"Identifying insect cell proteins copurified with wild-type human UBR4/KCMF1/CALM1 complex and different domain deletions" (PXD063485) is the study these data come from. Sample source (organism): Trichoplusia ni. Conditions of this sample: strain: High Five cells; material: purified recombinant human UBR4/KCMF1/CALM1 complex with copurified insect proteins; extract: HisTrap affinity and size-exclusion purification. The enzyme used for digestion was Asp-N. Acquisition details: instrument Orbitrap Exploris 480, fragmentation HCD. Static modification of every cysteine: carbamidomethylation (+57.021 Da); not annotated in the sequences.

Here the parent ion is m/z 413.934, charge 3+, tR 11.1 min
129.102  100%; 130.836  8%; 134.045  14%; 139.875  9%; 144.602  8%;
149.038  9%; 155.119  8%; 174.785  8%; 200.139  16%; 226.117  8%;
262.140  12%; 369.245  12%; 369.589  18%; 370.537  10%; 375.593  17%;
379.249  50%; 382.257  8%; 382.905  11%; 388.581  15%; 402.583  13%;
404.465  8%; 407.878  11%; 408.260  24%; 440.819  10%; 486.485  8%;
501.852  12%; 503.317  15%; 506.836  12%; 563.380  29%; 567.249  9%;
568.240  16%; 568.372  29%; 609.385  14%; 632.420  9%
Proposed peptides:
1) NLRPKKKLKD (secure, 99%)
PTMs: none; Elemental formula: C55H102N18O14; Monoisotopic mass: 1238.7823 Da; Share of listed intensity explained: 28%; Bonds covered: 6 of 9; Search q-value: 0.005; From protein: Ubiquitin-ribosomal protein eL40 fusion protein (LOC113497311, A0A7E5VWF0); Protein's organism: Trichoplusia ni; Precursor neutral mass: 1238.780 Da; Peptide ends: one end was not made by the enzyme; Residues the ladder does not order: R3-K5, K7-L8
Assignments:
ion	m/z
y1	134.05
y2	262.14
y4	503.32
y8²⁺	506.84
y9²⁺	563.38
b5	609.39
b6²⁺	369.25
a2	200.14
prec-NH3³⁺	408.26
internal RPK	382.26